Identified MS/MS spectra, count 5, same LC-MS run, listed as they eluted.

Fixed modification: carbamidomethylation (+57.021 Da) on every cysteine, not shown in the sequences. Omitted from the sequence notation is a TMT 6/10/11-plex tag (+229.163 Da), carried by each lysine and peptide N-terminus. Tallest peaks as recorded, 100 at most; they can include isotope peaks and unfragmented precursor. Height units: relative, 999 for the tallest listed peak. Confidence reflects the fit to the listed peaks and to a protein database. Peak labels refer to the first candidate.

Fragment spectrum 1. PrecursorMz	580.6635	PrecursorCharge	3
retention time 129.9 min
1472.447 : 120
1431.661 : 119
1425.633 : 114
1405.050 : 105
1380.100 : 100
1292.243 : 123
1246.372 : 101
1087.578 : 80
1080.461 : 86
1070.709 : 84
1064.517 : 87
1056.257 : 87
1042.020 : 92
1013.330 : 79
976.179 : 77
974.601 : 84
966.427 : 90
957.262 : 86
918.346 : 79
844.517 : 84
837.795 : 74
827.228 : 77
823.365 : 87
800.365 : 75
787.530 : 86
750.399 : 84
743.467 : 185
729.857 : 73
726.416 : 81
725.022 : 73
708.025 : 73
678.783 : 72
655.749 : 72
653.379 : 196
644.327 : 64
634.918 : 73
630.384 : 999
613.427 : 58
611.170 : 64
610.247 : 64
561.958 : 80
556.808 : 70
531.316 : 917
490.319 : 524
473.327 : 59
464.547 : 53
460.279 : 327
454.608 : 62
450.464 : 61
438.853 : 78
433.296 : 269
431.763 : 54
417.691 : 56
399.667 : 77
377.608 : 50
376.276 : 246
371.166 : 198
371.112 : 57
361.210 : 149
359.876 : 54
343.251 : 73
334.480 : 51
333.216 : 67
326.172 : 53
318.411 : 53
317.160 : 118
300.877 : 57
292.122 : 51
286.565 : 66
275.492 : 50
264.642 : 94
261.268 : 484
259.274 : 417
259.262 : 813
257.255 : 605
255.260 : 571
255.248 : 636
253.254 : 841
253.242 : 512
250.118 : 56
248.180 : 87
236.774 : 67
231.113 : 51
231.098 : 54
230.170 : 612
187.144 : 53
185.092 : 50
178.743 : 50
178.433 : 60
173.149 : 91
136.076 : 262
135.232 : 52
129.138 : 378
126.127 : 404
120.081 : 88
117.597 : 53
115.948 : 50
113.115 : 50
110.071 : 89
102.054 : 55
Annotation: 376.28 = y1, 433.30 = y2, 490.32 = y3, 653.38 = y4, 361.21 = b1, 460.28 = b2, 531.32 = b3, 630.38 = b4, 743.47 = b5, 844.52 = b6, 750.40 = y5-NH3, 333.22 = a1, 102.05 = immonium E, 136.08 = immonium Y, 230.17 = cleaved tag, 126.13 = tag reporter, 129.14 = tag reporter
Putative IDs:
1. MVAVLTENYGGK (firm)
Modified residues: only the fixed ones | Protein's organism: Mytilus galloprovincialis

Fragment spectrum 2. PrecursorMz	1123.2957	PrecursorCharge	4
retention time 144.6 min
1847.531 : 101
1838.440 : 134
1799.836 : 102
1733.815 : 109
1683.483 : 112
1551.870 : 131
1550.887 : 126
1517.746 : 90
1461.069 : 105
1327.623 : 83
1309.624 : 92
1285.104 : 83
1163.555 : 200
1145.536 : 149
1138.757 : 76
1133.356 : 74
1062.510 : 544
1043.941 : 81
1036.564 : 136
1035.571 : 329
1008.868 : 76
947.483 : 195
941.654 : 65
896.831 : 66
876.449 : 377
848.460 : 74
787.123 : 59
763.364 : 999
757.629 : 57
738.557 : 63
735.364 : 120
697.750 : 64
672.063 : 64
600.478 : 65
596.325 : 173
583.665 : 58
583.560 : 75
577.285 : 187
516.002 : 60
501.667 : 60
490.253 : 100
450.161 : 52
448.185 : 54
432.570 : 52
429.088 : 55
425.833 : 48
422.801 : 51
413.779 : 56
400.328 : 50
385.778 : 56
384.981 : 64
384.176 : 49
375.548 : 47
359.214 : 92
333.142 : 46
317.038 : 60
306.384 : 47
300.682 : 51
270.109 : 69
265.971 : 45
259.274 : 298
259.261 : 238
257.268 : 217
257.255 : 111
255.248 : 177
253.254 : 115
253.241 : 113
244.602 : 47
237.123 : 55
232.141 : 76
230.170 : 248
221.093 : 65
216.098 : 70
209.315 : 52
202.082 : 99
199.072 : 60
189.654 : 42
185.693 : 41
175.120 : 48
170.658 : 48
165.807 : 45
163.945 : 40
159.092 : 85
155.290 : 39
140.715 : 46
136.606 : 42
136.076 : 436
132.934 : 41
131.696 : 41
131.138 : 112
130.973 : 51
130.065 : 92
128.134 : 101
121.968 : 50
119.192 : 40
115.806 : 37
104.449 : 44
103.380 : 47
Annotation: 175.12 = y1, 232.14 = y2, 596.33 = y6, 1035.57 = y10, 1550.89 = y13, 359.21 = b1, 490.25 = b2, 577.29 = b3, 763.36 = b4, 876.45 = b5, 947.48 = b6, 1062.51 = b7, 1163.56 = b8, 1145.54 = b8-H2O, 735.36 = a4, 202.08 = int SN, 216.10 = int NT, 221.09 = int GY, 450.16 = int GYND, 136.08 = immonium Y, 159.09 = immonium W, 230.17 = cleaved tag, 128.13 = tag reporter, 131.14 = tag reporter
Putative IDs:
1. EMSWIADTYSNTLGYNDMNSSACVTGKPITQGGIHGR (good)
Modified residues: only the fixed ones | Protein's organism: Mytilus galloprovincialis

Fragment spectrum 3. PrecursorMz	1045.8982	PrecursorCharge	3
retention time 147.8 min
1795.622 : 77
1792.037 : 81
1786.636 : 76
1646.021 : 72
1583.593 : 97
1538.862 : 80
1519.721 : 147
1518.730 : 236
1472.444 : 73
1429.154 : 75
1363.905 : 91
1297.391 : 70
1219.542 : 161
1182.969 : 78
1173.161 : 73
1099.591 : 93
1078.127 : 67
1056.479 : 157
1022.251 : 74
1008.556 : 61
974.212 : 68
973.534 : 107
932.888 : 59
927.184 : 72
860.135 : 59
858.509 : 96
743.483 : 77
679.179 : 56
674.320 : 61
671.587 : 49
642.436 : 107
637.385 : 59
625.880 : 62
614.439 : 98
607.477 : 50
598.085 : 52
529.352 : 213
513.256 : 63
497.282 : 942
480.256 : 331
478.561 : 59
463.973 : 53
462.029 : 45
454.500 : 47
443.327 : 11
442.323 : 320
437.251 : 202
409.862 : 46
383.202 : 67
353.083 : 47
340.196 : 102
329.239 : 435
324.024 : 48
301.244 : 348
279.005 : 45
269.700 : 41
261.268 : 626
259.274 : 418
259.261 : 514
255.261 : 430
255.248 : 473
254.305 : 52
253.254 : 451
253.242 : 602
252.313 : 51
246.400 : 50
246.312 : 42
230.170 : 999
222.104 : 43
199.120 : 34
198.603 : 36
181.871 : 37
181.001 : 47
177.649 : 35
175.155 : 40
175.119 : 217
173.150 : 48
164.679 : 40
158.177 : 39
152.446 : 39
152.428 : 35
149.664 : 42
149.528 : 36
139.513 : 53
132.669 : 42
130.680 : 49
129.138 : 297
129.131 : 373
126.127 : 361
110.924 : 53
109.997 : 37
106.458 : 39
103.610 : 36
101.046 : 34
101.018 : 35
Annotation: 175.12 = y1, 497.28 = y5, 1056.48 = y10, 1219.54 = y11, 1518.73 = y14, 329.24 = b1, 442.32 = b2, 529.35 = b3, 642.44 = b4, 743.48 = b5, 858.51 = b6, 973.53 = b7, 383.20 = y4-NH3, 480.26 = y5-NH3, 301.24 = a1, 614.44 = a4, 230.17 = cleaved tag, 126.13 = tag reporter, 129.13 = tag reporter, 129.14 = tag reporter, 443.33 = b2 isotope, 1519.72 = y14 isotope
Putative IDs:
1. VISLTDDTSKVSLVYGQMNEPPGAR (firm)
Modified residues: only the fixed ones | Protein's organism: Mytilus galloprovincialis

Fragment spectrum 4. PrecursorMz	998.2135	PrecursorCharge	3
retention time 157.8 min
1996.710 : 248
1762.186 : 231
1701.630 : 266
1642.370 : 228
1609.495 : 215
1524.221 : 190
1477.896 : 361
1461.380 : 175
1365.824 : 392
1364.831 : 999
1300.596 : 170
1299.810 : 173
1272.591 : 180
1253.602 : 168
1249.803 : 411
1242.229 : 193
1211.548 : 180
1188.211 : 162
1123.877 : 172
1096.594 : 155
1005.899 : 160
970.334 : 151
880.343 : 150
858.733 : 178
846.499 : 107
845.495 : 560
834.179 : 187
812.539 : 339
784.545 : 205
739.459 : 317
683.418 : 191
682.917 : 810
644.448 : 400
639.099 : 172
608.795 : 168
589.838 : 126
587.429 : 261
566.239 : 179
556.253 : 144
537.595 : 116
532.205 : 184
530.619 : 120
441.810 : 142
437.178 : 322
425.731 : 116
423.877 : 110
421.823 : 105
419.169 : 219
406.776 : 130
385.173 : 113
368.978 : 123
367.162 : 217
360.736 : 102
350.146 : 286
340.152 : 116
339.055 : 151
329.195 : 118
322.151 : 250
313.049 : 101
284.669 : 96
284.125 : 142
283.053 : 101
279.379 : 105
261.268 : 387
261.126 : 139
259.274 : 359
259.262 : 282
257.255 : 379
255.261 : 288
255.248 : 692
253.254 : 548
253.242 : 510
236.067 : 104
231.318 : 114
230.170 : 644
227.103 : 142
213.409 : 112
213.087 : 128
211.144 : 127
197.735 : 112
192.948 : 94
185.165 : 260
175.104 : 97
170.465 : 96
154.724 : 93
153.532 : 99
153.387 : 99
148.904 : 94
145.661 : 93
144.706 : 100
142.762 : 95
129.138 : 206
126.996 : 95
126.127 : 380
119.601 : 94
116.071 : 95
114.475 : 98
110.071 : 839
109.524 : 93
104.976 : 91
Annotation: 587.43 = b1, 644.45 = b2, 812.54 = b4, 406.78 = b4++, 1249.80 = b8, 1364.83 = b9, 682.92 = b9++, 739.46 = b10++, 845.50 = b12++, 784.55 = a4, 284.13 = int PEG, 350.15 = int PDH, 385.17 = int PEGT, 437.18 = int PDHS, 532.21 = int PEGTM[Oxidation], 110.07 = immonium H, 230.17 = cleaved tag, 126.13 = tag reporter, 129.14 = tag reporter, 683.42 = b9++ isotope, 1365.82 = b9 isotope
Putative IDs:
1. KGPAPLNLDIPDHSFPEGTM[Oxidation]LVIG (good)
Modified residues: oxidation on M20 | Protein's organism: Mytilus galloprovincialis

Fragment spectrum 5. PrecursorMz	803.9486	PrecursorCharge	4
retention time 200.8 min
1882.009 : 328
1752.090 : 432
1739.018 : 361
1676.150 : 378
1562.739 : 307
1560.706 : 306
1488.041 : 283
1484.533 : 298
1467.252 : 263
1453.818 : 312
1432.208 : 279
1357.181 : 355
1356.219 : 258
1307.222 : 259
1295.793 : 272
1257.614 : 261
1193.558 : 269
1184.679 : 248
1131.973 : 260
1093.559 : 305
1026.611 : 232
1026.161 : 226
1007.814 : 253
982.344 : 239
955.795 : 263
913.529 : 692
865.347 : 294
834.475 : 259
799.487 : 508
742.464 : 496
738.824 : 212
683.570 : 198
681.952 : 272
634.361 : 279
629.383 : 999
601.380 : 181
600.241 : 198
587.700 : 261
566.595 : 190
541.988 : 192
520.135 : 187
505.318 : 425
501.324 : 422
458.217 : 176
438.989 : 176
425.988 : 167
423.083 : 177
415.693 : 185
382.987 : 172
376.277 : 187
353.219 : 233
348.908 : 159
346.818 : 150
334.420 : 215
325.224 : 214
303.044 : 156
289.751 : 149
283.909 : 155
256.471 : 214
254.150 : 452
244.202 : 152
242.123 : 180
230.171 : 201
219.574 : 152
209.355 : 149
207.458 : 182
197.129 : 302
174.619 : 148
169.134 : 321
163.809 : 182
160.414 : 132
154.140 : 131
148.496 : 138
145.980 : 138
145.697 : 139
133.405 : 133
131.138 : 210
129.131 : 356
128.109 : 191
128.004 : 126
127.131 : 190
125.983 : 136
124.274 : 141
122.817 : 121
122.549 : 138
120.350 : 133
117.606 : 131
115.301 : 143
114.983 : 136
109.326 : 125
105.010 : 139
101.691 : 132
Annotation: 376.28 = y1, 505.32 = y2, 634.36 = y3, 834.48 = y5, 501.32 = b3, 629.38 = b4, 742.46 = b5, 799.49 = b6, 913.53 = b7, 1026.61 = b8, 254.15 = int PVG, 353.22 = int PVGV, 230.17 = cleaved tag, 127.13 = tag reporter, 129.13 = tag reporter, 131.14 = tag reporter
Putative IDs:
1. ASLQIGNILPVGVMPEGTIVCSLEEK (good)
Modified residues: only the fixed ones | Protein's organism: Mytilus galloprovincialis

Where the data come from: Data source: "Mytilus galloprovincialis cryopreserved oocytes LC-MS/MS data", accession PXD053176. Organism: Mytilus galloprovincialis. Peptides were generated by digestion with trypsin. Instrument = LTQ Orbitrap Elite.